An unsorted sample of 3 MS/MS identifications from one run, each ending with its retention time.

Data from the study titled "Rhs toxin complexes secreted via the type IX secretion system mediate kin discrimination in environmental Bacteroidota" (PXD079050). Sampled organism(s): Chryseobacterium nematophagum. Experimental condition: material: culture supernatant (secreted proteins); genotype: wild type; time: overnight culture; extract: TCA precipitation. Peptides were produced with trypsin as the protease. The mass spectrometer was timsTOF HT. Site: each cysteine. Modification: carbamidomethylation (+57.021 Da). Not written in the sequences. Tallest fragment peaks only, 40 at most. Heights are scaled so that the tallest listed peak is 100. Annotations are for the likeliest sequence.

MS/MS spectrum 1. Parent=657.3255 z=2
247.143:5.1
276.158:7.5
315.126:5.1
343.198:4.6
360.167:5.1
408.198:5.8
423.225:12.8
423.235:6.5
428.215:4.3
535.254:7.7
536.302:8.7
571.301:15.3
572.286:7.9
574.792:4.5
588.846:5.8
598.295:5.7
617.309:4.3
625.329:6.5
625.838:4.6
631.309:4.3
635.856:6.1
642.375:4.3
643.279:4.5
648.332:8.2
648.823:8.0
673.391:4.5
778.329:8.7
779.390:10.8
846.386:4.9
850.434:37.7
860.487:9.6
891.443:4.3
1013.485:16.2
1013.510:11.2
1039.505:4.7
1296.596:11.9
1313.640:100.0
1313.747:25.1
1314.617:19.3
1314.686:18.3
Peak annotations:
* 276.16 = y2+
* 423.23 = y3+
* 536.30 = y4+
* 779.39 = y6+
* 850.43 = y7+
* 1013.49 = y8+
* 571.30 = y9++
* 535.25 = b5+
* 778.33 = b7+
* 648.33 = y5-NH3+
* 1313.64 = precursor+
* 428.22 = int. ANEI
Best match: GDKYANEIFEK (secure, 99%)
Eluted at 29.7 min

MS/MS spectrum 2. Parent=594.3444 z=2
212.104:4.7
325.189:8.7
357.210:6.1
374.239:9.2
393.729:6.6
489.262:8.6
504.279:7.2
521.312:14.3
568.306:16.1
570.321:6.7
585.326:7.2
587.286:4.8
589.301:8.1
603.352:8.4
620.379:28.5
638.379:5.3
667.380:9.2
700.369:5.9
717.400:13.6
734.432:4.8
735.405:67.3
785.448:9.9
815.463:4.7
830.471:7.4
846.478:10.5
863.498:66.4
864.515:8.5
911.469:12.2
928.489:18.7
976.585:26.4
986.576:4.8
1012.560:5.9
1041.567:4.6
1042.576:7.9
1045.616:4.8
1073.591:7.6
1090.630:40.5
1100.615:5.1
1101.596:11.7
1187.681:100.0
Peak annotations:
* 374.24 = y3+
* 521.31 = y4+
* 620.38 = y5+
* 735.41 = y6+
* 863.50 = y7+
* 976.59 = y8+
* 1090.63 = y9+
* 212.10 = b2+
* 325.19 = b3+
* 568.31 = b5+
* 667.38 = b6+
* 928.49 = b8+
* 1041.57 = b9+
* 357.21 = y3-NH3+
* 504.28 = y4-NH3+
* 603.35 = y5-NH3+
* 717.40 = y6-H2O+
* 846.48 = y7-NH3+
* 1073.59 = y9-NH3+
* 911.47 = b8-NH3+
* 1187.68 = precursor+
Best match: PNIKDVFNLK (secure, 99%)
Eluted at 41.9 min

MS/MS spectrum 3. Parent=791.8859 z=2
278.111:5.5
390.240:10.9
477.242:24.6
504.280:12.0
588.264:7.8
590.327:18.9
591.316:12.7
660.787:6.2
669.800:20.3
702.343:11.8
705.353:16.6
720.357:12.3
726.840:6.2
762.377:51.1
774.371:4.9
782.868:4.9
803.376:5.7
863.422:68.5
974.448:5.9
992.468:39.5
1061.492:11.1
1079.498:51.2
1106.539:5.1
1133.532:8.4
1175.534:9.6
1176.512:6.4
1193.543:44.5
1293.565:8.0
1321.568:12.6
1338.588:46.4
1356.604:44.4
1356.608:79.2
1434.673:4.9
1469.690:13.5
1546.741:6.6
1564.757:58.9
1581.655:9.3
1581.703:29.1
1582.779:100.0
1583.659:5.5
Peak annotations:
* 477.24 = y4+
* 590.33 = y5+
* 705.35 = y6+
* 762.38 = y7+
* 863.42 = y8+
* 992.47 = y9+
* 1079.50 = y10+
* 1193.54 = y11+
* 1356.60 = y12+
* 1469.69 = y13+
* 390.24 = b3+
* 504.28 = b4+
* 591.32 = b5+
* 720.36 = b6+
* 1106.54 = b10+
* 974.45 = y9-H2O+
* 1061.49 = y10-H2O+
* 1175.53 = y11-H2O+
* 1176.51 = y11-NH3+
* 588.26 = y11-H2O++
* 1338.59 = y12-H2O+
* 669.80 = y12-H2O++
* 726.84 = y13-NH3++
* 702.34 = b6-H2O+
* 1582.78 = precursor+
Best match: IIYNSETGDISNTR (secure, 99%)
Eluted at 28.7 min